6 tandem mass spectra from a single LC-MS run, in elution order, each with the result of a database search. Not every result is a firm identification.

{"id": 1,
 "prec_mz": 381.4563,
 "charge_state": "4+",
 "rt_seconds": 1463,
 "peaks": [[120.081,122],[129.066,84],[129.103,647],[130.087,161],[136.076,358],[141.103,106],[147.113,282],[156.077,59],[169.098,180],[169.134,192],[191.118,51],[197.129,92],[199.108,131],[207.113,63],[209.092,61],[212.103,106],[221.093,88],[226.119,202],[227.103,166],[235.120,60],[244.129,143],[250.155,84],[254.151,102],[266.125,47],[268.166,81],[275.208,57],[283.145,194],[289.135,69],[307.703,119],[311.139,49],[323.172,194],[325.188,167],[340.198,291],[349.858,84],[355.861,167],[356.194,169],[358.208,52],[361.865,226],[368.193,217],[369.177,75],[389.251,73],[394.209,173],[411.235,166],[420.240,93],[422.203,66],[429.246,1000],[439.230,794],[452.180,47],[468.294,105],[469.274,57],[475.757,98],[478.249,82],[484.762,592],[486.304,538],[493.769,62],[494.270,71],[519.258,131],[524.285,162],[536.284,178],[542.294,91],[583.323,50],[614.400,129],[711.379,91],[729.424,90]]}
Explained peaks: 147.113: y1 +K | 275.208: y2 +K | 389.251: y3 +N | 486.304: y4 +P | 614.400: y5 +K | 307.703: y5++ | 729.424: y6 +D | 429.246: y8++ +GA | 493.769: y9++ +E | 542.294: y10++ +P | 361.865: y10+++ | 169.098: b2 +AP | 268.166: b3 +V | 325.188: b4 +G | 439.230: b5 +N | 536.284: b6 +P | 129.103: y1-H2O | 130.087: y1-NH3 | 468.294: y4-H2O | 469.274: y4-NH3 | 420.240: y8-H2O++ | 484.762: y9-H2O++ | 250.155: b3-H2O | 422.203: b5-NH3 | 519.258: b6-NH3 | 141.103: a2 | 411.235: a5 | 129.066: internal GA | 169.134: internal PV-CO | 197.129: internal PV | 199.108: internal PE-CO | 209.092: internal PE-H2O | 212.103: internal NP | 227.103: internal PE | 244.129: internal DK | 254.151: internal PVG | 340.198: internal KPN | 368.193: internal PVGN | 494.270: y9++ isotope
Leading candidate: APVGNPEGADKPNKK via the M+1 peak (confident, 99%)
Theoretical neutral mass: 1520.7947 Da
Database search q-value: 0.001
Protein match: Fructose-bisphosphate aldolase (FBA1, Q9URB4)
Species: Candida albicans
Residues the ladder does not order: A1-P2, G8-A9

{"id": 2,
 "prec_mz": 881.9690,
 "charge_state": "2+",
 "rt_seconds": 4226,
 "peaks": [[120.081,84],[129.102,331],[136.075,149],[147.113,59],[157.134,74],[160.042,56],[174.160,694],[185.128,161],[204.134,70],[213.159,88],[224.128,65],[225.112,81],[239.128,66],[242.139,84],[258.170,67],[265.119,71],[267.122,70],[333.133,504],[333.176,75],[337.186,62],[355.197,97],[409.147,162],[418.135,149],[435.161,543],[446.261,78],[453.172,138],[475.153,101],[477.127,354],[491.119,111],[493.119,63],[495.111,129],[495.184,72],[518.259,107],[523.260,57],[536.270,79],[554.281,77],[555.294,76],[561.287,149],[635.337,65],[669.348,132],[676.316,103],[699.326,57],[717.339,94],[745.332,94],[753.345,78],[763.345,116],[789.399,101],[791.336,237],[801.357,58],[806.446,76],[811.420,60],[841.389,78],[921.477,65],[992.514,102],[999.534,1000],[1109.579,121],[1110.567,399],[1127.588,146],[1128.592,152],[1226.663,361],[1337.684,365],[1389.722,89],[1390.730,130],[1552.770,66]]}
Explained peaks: 147.113: y1 +K | 204.134: y2 +G | 333.176: y3 +E | 446.261: y4 +I | 561.287: y5 +D | 676.316: y6 +D | 789.399: y7 +L | 999.534: y9 +PI | 1127.588: y10 +Q | 1226.663: y11 +V | 1389.722: y12 +Y | 185.128: b2 +LA | 536.270: b5 +STY | 635.337: b6 +V | 129.102: y1-H2O | 1109.579: y10-H2O | 1110.567: y10-NH3 | 555.294: y10-H2O++ | 355.197: b4-H2O | 518.259: b5-H2O | 157.134: a2 | 554.281: internal PILDD | 136.075: immonium Y | 1128.592: y10 isotope | 1390.730: y12 isotope
Leading candidate: LASTYVQPILDDIEGK via the M+1 peak (confident, 99%)
Theoretical neutral mass: 1760.9196 Da
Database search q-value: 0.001
Protein match: Eisosome protein 1 (EIS1, A0A1D8PJ10)
Species: Candida albicans
Residues the ladder does not order: L1-A2, S3-T4, P8-I9

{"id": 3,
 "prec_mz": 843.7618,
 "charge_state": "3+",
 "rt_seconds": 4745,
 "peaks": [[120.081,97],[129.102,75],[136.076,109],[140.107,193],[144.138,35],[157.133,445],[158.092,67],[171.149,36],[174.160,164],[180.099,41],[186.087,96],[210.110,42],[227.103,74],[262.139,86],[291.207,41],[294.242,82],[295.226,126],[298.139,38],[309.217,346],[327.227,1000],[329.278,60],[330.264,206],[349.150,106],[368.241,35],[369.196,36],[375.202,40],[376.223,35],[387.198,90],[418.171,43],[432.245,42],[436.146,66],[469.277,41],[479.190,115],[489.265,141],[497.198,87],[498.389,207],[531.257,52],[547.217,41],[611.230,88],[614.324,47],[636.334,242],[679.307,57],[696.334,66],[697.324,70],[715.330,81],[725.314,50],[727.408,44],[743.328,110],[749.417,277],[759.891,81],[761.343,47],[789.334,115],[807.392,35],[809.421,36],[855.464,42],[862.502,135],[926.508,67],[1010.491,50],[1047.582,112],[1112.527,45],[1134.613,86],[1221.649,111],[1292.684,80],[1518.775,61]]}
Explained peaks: 262.139: y2 +DK | 432.245: y4 +GI | 489.265: y5 +G | 636.334: y6 +F | 749.417: y7 +I | 862.502: y8 +I | 1047.582: y10 +GQ | 1134.613: y11 +S | 1221.649: y12 +S | 1292.684: y13 +A | 1518.775: y15 +PE | 759.891: y15++ | 186.087: b2 +NA | 349.150: b3 +Y | 696.334: b6 +SLF | 809.421: b7 +L | 1010.491: b9 +NS | 129.102: y1-H2O | 418.171: b4-H2O | 531.257: b5-H2O | 679.307: b6-NH3 | 158.092: a2 | 298.139: internal PEA | 375.202: internal FLN | 120.081: immonium F | 136.076: immonium Y
Leading candidate: NAYSLFLNSPEASSGQIIFGGIDK via the M+1 peak (confident, 99%)
Theoretical neutral mass: 2527.2595 Da
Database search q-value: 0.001
Residues the ladder does not order: N1-A2, S4-F6, N8-S9, P10-E11, G15-Q16, G21-I22, D23-K24

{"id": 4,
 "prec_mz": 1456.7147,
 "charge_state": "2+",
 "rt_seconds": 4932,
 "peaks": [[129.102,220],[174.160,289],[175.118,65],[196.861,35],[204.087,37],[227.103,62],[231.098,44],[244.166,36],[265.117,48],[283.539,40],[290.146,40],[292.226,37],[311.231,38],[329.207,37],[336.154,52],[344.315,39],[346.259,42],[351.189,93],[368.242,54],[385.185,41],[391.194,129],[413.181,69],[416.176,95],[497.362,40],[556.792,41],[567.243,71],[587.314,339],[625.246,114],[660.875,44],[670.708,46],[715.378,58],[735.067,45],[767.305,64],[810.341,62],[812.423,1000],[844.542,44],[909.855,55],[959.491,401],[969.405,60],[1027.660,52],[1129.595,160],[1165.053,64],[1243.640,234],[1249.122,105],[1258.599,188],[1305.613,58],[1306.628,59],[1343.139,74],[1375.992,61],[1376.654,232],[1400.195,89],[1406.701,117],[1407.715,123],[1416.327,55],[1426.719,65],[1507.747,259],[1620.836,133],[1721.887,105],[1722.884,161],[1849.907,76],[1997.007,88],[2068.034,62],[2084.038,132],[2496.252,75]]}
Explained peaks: 175.118: y1 +R | 290.146: y2 +D | 391.194: y3 +T | 587.314: y5 +PV | 715.378: y6 +Q | 812.423: y7 +P | 959.491: y8 +F | 1129.595: y10 +GL | 1243.640: y11 +N | 1406.701: y12 +Y | 1507.747: y13 +T | 1620.836: y14 +L | 1721.887: y15 +T | 1997.007: y17 +FQ | 2084.038: y18 +S | 231.098: b2 +TE | 416.176: b4 +NA | 625.246: b6-NH3 | 810.341: b7-H2O | 227.103: internal PE | 265.117: internal TY | 413.181: internal PEW | 1407.715: y12 isotope | 1722.884: y15 isotope
Leading candidate: TENAPEWSFQTLTYNGLFPQPVTDR via the M+1 peak (probable, 90%)
Theoretical neutral mass: 2910.3824 Da
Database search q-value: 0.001
Protein match: Glucan 1,3-beta-glucosidase (XOG1, P29717)
Species: Candida albicans
Residues the ladder does not order: T1-E2, N3-A4, P5-W7, F9-Q10, G16-L17, P21-V22

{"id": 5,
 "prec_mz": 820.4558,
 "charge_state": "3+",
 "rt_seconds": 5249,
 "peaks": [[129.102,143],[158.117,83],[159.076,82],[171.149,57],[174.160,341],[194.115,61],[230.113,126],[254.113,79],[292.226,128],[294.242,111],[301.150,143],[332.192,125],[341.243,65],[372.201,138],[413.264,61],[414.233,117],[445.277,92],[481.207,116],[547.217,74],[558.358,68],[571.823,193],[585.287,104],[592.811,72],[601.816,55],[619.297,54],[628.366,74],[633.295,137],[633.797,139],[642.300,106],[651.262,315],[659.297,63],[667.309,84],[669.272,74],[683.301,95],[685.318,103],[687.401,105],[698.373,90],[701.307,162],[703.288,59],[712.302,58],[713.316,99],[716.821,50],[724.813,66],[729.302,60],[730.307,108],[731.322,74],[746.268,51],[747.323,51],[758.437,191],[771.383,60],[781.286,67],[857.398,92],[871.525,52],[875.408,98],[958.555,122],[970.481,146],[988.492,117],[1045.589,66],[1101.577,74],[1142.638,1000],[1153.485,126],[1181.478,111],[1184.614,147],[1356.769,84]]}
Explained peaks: 332.192: y3 +NAK | 445.277: y4 +I | 558.358: y5 +I | 687.401: y6 +E | 758.437: y7 +A | 871.525: y8 +L | 958.555: y9 +S | 1045.589: y10 +S | 1142.638: y11 +P | 571.823: y11++ | 628.366: y12++ +L | 1356.769: y13 +T | 159.076: b2 +TG | 230.113: b3 +A | 301.150: b4 +A | 414.233: b5 +I | 875.408: b10 | 988.492: b11 +L | 1101.577: b12 +I | 129.102: y1-H2O | 857.398: b10-H2O | 970.481: b11-H2O | 1184.614: b13-H2O | 585.287: internal PSSLAE
Leading candidate: TGAAIDTGTSLITLPSSLAEIINAK via the M+2 peak (confident, 99%)
Theoretical neutral mass: 2456.3374 Da
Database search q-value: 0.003
Protein match: Vacuolar aspartic protease (APR1, P10977)
Species: Candida albicans
Residues the ladder does not order: T1-G2, D6-S10, N23-K25

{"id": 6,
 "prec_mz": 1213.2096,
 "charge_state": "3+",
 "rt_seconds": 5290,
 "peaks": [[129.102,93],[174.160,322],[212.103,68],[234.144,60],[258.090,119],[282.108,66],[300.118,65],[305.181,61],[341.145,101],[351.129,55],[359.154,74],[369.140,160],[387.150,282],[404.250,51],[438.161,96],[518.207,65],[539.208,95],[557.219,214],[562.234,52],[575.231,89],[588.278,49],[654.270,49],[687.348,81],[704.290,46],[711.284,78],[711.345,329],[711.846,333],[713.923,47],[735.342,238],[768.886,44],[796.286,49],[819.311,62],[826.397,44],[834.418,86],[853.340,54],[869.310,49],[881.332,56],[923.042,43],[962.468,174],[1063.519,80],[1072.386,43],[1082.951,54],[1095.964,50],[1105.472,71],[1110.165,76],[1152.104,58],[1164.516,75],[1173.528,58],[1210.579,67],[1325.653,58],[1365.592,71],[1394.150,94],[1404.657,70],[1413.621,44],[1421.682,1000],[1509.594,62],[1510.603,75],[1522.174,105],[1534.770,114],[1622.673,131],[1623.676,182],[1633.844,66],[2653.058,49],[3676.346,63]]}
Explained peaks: 234.144: y2 +SK | 305.181: y3 +A | 404.250: y4 +V | 735.342: y7 +GNC(+57.02) | 834.418: y8 +V | 962.468: y10 +GA | 1063.519: y11 +T | 1210.579: y12 +F | 1421.682: y14 +PN | 711.345: y14++ | 1534.770: y15 +I | 1633.844: y16 +V | 1522.174: y27++ | 129.102: y1-H2O | 1404.657: y14-NH3 | 300.118: b3-NH3 | 387.150: b4-NH3 | 575.231: b6-NH3 | 212.103: internal PN | 258.090: internal PC(+57.02) | 518.207: internal PC(+57.02)PY | 588.278: internal PNFTGA | 819.311: internal PC(+57.02)PYWD | 711.846: y14++ isotope
Leading candidate: QSTSSTPC(+57.02)PYWDTGC(+57.02)LC(+57.02)VIPNFTGAVGNC(+57.02)VASK via the M+3 peak (likely, 80%) or Q(+0.98)STSSTPC(+57.02)PYWDTGC(+57.02)LC(+57.02)VIPNFTGAVGNC(+57.02)VASK via the M+2 peak (unlikely, 5%)
The 1 Da shift has two readings: isotope or deamidation.
Protein match: Secreted hemophore CSA2 (CSA2, Q5A0X8)
Species: Candida albicans

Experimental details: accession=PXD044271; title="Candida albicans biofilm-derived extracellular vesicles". Derived from Candida albicans. Experimental condition: strain: SC5314; material: biofilm-derived extracellular vesicles; medium: RPMI 1640 with HEPES; time: 48 h biofilm growth. Enzyme used for proteolysis: trypsin. MS used: Q Exactive HF.